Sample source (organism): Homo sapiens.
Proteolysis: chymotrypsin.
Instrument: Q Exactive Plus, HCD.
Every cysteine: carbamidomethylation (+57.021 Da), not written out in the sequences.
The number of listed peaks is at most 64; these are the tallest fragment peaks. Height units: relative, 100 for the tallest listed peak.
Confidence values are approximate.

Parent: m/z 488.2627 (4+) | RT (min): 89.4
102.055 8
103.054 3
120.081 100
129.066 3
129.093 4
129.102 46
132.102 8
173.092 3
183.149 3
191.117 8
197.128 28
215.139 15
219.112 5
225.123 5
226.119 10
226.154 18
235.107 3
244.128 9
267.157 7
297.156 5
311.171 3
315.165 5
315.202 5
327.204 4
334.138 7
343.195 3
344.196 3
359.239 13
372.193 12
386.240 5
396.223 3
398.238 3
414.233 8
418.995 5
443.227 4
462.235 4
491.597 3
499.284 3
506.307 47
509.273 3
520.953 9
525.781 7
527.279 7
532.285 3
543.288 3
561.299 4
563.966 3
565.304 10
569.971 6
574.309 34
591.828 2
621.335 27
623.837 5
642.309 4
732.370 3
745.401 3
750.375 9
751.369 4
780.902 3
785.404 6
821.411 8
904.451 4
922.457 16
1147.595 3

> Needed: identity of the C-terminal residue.
L/I, that is, leucine or isoleucine.

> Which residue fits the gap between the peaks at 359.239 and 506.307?
Peak-to-peak difference 147.068; matches phenylalanine (F), residue mass 147.068.

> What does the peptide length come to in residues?
Residues: 17.

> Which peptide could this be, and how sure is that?
1) ELFADKVPKTAEN[+0.9840]FRAL [confident]

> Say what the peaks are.
  132.102 y1
  359.239 y3
  506.307 y4
  621.335 y5
  311.171 y5 2+
  750.375 y6
  821.411 y7
  922.457 y8
  525.781 y9 2+
  574.309 y10 2+
  623.837 y11 2+
  745.401 y13 2+
  520.953 y14 3+
  569.971 y15 3+
  732.370 y6-H2O
  904.451 y8-H2O
  565.304 y10-H2O 2+
  225.123 b2-H2O
  372.193 b3-H2O
  443.227 b4-H2O
  591.828 b11-H2O 2+
  102.055 a1
  215.139 a2
  173.092 TA internal
  191.117 FA-CO internal
  197.128 VP internal
  219.112 FA internal
  226.154 PK internal
  244.128 DK internal
  315.165 ADK internal
  327.204 PKT internal
  334.138 FAD internal
  343.195 DKV internal
  398.238 PKTA internal
  414.233 ADKV internal
  462.235 FADK internal
  527.279 PKTAE internal
  642.309 PKTAEN[+0.9840] internal
  120.081 F immonium

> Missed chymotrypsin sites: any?
3, namely after L2, F3 and F14.

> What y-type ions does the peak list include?
y1, y3, y4, y5, y6, y7, y8, y9, y10, y11, y13, y14 and y15.

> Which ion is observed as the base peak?
For m/z 120.081, the assignment is F immonium: the immonium ion of phenylalanine.